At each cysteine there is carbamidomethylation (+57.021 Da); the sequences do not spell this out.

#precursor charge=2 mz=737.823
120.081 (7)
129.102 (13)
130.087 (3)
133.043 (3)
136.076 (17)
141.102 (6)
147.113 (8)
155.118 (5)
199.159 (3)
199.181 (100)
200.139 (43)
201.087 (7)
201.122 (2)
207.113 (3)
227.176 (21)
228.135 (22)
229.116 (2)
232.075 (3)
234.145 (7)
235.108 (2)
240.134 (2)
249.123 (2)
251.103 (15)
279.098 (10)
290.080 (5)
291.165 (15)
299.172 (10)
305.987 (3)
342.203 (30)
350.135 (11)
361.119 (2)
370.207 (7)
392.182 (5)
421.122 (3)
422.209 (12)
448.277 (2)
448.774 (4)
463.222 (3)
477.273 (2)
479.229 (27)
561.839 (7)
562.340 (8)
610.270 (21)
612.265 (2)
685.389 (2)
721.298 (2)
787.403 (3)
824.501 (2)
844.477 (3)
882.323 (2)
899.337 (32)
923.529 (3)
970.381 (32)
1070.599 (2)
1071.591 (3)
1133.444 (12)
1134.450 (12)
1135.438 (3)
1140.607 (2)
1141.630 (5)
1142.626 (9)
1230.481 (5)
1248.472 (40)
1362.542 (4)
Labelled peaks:
  129.102 y1-H2O
  130.087 y1-NH3
  133.043 imm(C(cam))
  136.076 imm(Y)
  147.113 y1
  199.181 a2
  201.122 ID-CO internal
  207.113 YA-CO internal
  227.176 b2
  229.116 ID internal
  232.075 AC internal
  234.145 y2
  235.108 YA internal
  251.103 DY-CO internal
  279.098 DY internal
  290.080 CE internal
  291.165 y3
  342.203 b3
  350.135 DYA internal
  361.119 ACE internal
  392.182 IDY internal
  421.122 CEM internal
  422.209 y4
  463.222 IDYA internal
  479.229 y5
  610.270 y6
  721.298 y7-H2O
  882.323 y8-NH3
  899.337 y8
  970.381 y9
  1133.444 y10
  1134.450 y10 isotope
  1248.472 y11
Likeliest peptide: IIDYACEMGMGSK
Estimated confidence: almost certain
Molecular formula: C61H99N15O21S3; Backbone bonds with an ion: 10 of 12; Protein match: Ferredoxin (CD630_02950, Q18D37); Order not shown by the fragments: C6-E7

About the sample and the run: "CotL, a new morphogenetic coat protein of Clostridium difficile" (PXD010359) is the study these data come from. Derived from Clostridioides difficile 630. For digestion, trypsin was used. Measured on Q Exactive HF (HCD).